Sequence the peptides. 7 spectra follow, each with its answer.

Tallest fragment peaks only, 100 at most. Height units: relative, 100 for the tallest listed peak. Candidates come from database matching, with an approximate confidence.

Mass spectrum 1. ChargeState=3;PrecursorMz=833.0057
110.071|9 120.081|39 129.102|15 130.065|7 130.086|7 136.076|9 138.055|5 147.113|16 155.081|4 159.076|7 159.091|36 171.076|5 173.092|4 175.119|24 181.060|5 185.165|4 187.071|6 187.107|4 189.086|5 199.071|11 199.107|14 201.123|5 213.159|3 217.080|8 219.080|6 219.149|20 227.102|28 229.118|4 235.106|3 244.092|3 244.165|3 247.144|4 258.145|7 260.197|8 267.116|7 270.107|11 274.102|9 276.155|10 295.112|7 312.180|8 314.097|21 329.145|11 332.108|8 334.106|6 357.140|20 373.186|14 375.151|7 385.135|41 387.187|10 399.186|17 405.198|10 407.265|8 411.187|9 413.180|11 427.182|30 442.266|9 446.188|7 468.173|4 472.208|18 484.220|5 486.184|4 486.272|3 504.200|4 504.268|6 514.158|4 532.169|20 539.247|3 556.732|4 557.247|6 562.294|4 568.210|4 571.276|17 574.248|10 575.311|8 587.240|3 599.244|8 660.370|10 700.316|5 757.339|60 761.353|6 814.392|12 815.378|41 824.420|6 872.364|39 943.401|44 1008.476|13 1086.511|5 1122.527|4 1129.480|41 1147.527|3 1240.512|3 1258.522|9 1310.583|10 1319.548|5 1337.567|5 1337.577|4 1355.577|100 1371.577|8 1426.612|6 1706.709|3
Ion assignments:
imm(H) 110.071
imm(F) 120.081
internal TA-H2O 155.081
internal SA 159.076
imm(W) 159.091
internal TA 173.092
y1+ 175.119
internal DA 187.071
a2+ 189.086
b2-H2O+ 199.071
internal PE-CO 199.107
internal EV-CO 201.123
b2+ 217.080
internal AM[Oxidation] 219.080
internal PE 227.102
internal EV 229.118
internal FS 235.106
internal ADG 244.092
internal M[Oxidation]F-CO 267.116
internal SDA 274.102
internal M[Oxidation]F 295.112
y2+ 312.180
b3-H2O+ 314.097
b3+ 332.108
internal DAM[Oxidation] 334.106
internal SADT 375.151
b4-H2O+ 385.135
internal TAPE 399.186
internal PEW 413.180
y3+ 472.208
internal APEW 484.220
b5-CH4SO+ 486.184
b5-H2O+ 532.169
y9-NH3++ 556.732
y4+ 571.276
internal PEWAD 599.244
y5+ 700.316
y6+ 757.339
y7+ 872.364
y8+ 943.401
y9+ 1129.480
y10-H2O+ 1240.512
y10+ 1258.522
y11-H2O+ 1337.567
y11+ 1355.577
y12+ 1426.612
Peptide call: ESDAM[Oxidation]FSADTAPEWADGEVC[Carbamidomethyl]HR
Reliability: very high
Mods: oxidation on M5 and carbamidomethylation on C20 | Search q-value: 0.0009 | Residues whose order the peaks leave open: E1-S2, A4-T10

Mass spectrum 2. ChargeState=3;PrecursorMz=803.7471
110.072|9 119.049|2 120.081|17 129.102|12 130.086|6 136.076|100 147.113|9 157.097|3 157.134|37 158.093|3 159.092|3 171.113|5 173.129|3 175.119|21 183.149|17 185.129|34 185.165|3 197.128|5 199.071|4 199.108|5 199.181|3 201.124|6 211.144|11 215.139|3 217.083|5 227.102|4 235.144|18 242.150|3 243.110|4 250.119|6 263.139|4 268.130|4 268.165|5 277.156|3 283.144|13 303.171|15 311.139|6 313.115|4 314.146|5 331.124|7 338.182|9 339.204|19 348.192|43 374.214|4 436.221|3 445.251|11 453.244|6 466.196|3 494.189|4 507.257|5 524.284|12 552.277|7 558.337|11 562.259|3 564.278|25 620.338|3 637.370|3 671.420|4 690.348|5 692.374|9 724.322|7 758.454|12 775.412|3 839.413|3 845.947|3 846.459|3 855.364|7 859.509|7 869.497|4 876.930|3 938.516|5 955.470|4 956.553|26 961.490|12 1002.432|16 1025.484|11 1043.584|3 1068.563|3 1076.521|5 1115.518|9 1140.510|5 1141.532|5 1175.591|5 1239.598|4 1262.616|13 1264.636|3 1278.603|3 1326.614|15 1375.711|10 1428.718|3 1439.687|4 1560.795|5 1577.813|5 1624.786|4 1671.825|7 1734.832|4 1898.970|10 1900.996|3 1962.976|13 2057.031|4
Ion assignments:
imm(Y) 136.076
a2+ 157.134
y1-NH3+ 158.093
imm(W) 159.092
y1+ 175.119
b2+ 185.129
internal QNA 314.146
y2+ 338.182
internal PLQ 339.204
b3+ 348.192
internal PLQN 453.244
internal PLQNA 524.284
y4+ 564.278
internal PLQNAL 637.370
y5+ 692.374
y6-CH4SO+ 775.412
y6+ 839.413
y14++ 876.930
y7-CH4SO+ 961.490
y7+ 1025.484
y8-CH4SO+ 1076.521
y8+ 1140.510
y9-CH4SO+ 1175.591
y10-CH4SO+ 1262.616
y10+ 1326.614
y11+ 1439.687
y13+ 1624.786
y14-H2O+ 1734.832
y16-CH4SO+ 1898.970
y16+ 1962.976
Peptide call: AIYVPLQNALSVDWM[Oxidation]KPEYR
Reliability: very high
Mods: oxidation on M15 | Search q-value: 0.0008 | Residues whose order the peaks leave open: A1-I2, P5-L6, N8-A9, S11-V12, P17-E18

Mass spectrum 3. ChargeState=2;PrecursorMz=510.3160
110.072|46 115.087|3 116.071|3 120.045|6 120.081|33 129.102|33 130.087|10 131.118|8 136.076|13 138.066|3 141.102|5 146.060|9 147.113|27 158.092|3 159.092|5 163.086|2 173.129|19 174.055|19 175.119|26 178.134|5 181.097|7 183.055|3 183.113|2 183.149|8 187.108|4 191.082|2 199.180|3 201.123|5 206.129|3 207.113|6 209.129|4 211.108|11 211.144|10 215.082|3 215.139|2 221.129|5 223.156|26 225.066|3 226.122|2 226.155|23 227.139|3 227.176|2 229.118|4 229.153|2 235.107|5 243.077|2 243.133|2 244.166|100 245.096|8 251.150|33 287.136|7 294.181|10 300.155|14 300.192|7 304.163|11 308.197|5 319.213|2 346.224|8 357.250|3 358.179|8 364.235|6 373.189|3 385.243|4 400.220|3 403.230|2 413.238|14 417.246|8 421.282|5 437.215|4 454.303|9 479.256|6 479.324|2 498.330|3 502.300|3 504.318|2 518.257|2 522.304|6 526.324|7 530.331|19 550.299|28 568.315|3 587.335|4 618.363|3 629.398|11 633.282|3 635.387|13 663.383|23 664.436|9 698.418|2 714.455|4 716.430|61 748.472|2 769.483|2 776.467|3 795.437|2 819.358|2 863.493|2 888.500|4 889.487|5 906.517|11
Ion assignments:
imm(H) 110.072
y1-H2O+ 129.102
y1-NH3+ 130.087
y1+ 147.113
a2+ 223.156
y2-H2O+ 226.155
y2-NH3+ 227.139
y2+ 244.166
b2+ 251.150
internal LDA 300.155
b3-H2O+ 346.224
y3+ 357.250
b3+ 364.235
y7++ 385.243
internal LLDA 413.238
a5+ 522.304
b5+ 550.299
a6+ 635.387
b6+ 663.383
a7+ 748.472
y7+ 769.483
b7+ 776.467
Peptide call: HLLDALIPK
Reliability: very high
Mods: none | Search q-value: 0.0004 | Residues whose order the peaks leave open: H1-L2, D4-A5

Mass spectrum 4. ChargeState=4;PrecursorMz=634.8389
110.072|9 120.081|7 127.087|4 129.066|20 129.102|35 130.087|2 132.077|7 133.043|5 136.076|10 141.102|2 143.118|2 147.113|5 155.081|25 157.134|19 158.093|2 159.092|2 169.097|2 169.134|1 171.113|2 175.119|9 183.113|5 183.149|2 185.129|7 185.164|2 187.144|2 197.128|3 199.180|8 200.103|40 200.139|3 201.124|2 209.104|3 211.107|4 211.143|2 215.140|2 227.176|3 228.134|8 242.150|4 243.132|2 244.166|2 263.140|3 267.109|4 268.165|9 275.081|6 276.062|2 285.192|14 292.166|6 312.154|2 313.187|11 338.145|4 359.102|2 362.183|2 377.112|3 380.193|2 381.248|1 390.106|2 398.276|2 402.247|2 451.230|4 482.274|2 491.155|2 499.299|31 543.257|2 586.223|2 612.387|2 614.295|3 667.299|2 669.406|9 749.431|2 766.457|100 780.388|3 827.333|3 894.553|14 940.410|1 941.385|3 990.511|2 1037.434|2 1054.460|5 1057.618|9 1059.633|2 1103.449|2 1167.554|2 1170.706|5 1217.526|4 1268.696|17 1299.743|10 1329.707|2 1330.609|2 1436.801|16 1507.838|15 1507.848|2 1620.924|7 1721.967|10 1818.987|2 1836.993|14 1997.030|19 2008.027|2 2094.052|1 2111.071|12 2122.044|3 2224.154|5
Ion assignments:
imm(H) 110.072
internal PG-CO 127.087
b2+ 129.066
imm(C(cam)) 133.043
imm(Y) 136.076
internal GL-CO 143.118
internal PG 155.081
internal AI-CO 157.134
y1-NH3+ 158.093
internal GL 171.113
y1+ 175.119
internal LP-CO 183.149
internal AI 185.129
internal TI-CO 187.144
internal TI-H2O 197.128
internal IL-CO 199.180
b3+ 200.103
internal LN-CO 200.139
internal AH 209.104
internal LP 211.143
internal TI 215.140
internal IL 227.176
internal LN 228.134
internal EL 243.132
internal HE 267.109
internal PGL 268.165
internal NC[Carbamidomethyl] 275.081
a4+ 285.192
internal YK 292.166
b4+ 313.187
internal AHE 338.145
internal C[Carbamidomethyl]DT-H2O 359.102
internal HEL-H2O 362.183
internal C[Carbamidomethyl]DT 377.112
internal HEL 380.193
internal GLPL 381.248
internal NC[Carbamidomethyl]D 390.106
y3+ 402.247
internal IAHE 451.230
y4-NH3+ 482.274
internal NC[Carbamidomethyl]DT 491.155
y4+ 499.299
internal HELY 543.257
y5+ 612.387
y6+ 669.406
y7-NH3+ 749.431
y7+ 766.457
y8+ 894.553
y17-NH3++ 990.511
y9+ 1057.618
y10+ 1170.706
y11+ 1299.743
y12+ 1436.801
y13+ 1507.838
y14+ 1620.924
y15+ 1721.967
y16-H2O+ 1818.987
y16+ 1836.993
y17+ 1997.030
y18-NH3+ 2094.052
y18+ 2111.071
y19+ 2224.154
Peptide call: GAAILNC[Carbamidomethyl]DTIAHELYKPGLPLNR
Reliability: very high
Mods: carbamidomethylation on C7 | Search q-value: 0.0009 | Residues whose order the peaks leave open: G1-A2, L21-N22

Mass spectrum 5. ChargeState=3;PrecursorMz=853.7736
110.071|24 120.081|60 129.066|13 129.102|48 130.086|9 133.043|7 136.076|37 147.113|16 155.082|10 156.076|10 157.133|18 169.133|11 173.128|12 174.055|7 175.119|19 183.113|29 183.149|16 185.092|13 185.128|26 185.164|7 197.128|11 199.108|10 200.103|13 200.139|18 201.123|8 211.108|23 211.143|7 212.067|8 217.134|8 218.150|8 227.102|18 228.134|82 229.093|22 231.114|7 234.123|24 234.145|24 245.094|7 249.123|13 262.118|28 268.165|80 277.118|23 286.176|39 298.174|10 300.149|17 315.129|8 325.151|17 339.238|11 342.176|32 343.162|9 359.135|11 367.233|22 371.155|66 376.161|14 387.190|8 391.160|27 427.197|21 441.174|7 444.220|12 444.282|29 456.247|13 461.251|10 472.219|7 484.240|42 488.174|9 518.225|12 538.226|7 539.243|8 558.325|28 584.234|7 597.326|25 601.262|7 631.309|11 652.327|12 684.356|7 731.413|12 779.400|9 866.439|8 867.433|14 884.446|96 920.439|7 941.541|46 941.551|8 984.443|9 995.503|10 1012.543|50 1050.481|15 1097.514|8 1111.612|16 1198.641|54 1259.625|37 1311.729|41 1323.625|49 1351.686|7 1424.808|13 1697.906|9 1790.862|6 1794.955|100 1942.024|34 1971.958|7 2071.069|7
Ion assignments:
imm(F) 120.081
y1-H2O+ 129.102
y1-NH3+ 130.086
y1+ 147.113
a2+ 200.139
b2-NH3+ 211.108
b2+ 228.134
y2+ 234.145
internal PLS 298.174
b3-NH3+ 325.151
b3+ 342.176
internal PSGE 371.155
internal NNF 376.161
internal SGEI 387.190
internal NFE 391.160
internal PNDN 441.174
y4+ 444.282
b4-NH3+ 472.219
internal PSGEI 484.240
internal NFEF 538.226
y5+ 558.325
internal PSGEII 597.326
b5-NH3+ 601.262
y8-H2O+ 866.439
y8+ 884.446
y9+ 1012.543
y10+ 1111.612
y11+ 1198.641
y12+ 1311.729
y13+ 1424.808
y16+ 1697.906
y17+ 1794.955
y18+ 1942.024
y19+ 2071.069
Peptide call: LNNFEFPSGEIISVKPNDNPLSK
Reliability: very high
Mods: none | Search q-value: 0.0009 | Residues whose order the peaks leave open: L1-N2, S8-E10, P16-D18, P20-L21

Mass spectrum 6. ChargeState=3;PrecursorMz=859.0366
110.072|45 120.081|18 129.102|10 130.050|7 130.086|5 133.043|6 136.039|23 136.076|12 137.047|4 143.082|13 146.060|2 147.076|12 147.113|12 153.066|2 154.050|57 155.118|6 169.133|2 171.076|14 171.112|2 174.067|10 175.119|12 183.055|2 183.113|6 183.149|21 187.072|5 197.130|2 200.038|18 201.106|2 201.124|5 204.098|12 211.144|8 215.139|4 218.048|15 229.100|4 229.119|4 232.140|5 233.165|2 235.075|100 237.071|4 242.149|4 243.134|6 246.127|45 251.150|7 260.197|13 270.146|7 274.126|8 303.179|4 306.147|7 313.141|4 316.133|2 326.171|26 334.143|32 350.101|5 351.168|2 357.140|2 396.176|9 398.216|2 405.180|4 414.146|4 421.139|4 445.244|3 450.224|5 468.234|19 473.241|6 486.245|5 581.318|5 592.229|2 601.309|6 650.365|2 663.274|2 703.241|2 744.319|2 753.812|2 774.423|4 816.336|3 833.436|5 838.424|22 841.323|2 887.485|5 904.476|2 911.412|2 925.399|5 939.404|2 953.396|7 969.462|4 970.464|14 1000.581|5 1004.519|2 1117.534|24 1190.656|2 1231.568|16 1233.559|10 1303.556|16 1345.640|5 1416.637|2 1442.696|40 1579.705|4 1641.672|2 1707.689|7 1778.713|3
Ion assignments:
imm(H) 110.072
imm(F) 120.081
y1-NH3+ 130.050
imm(C(cam)) 133.043
imm(Y) 136.076
y1+ 147.076
b2-CH4SO+ 171.076
y2-NH3+ 187.072
y2+ 204.098
b2+ 235.075
b3-CH4SO+ 270.146
a3+ 306.147
b3-H2O+ 316.133
b3+ 334.143
internal SDM[Oxidation] 350.101
y3+ 351.168
internal HLF 398.216
b4+ 405.180
internal ASDM[Oxidation] 421.139
y5+ 601.309
y14++ 911.412
y10+ 1303.556
y11+ 1416.637
y12+ 1579.705
Peptide call: SM[Oxidation]VASDM[Oxidation]IEYIHEC[Carbamidomethyl]FEHLFGQ
Reliability: very high
Mods: oxidation on M2, oxidation on M7 and carbamidomethylation on C14 | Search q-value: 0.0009 | Residues whose order the peaks leave open: S1-M2, S5-M7, I8-E9, H12-E16, H17-L18

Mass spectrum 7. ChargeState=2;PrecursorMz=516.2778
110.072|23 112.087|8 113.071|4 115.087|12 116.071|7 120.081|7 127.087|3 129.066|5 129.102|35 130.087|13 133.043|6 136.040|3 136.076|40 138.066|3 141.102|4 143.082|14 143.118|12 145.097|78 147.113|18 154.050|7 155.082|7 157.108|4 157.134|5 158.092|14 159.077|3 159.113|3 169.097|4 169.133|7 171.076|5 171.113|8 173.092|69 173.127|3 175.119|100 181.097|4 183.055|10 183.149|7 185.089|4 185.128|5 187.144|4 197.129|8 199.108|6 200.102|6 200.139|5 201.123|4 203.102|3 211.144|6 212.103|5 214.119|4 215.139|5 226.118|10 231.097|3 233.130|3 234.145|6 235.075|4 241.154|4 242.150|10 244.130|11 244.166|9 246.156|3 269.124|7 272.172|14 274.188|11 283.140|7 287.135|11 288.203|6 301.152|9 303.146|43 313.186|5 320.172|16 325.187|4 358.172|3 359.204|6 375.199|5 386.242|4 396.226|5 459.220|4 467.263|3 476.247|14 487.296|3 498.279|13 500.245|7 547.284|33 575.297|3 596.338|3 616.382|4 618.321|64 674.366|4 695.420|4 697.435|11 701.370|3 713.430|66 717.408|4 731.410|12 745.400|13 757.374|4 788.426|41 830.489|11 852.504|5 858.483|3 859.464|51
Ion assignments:
imm(R-NH3) 112.087
internal AA-CO 115.087
internal AG 129.066
internal AA 143.082
internal GL-CO 143.118
a2+ 145.097
b2-H2O+ 155.082
y1-H2O+ 157.108
internal LA-CO 157.134
y1-NH3+ 158.092
internal GL 171.113
b2+ 173.092
y1+ 175.119
internal LA 185.128
internal AAG 200.102
b3-H2O+ 226.118
internal AGL 242.150
b3+ 244.130
b4-H2O+ 283.140
y2-NH3+ 287.135
b4+ 301.152
internal AAGL 313.186
y3-NH3+ 358.172
y3+ 375.199
b5-H2O+ 396.226
y4-NH3+ 459.220
b6-H2O+ 467.263
y4+ 476.247
y5+ 547.284
y6+ 618.321
y7+ 731.410
y8+ 788.426
y9+ 859.464
Peptide call: TAAGLAATAER
Reliability: very high
Mods: none | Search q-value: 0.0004 | Residues whose order the peaks leave open: T1-A2, A9-E10

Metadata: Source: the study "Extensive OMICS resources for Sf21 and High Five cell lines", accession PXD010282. The study covers Spodoptera frugiperda and Trichoplusia ni. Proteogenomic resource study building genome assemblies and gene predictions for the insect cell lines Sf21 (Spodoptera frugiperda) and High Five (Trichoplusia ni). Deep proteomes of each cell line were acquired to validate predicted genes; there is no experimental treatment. The digest was prepared with trypsin. The software merged each recognised isotope cluster into one peak at charge 1.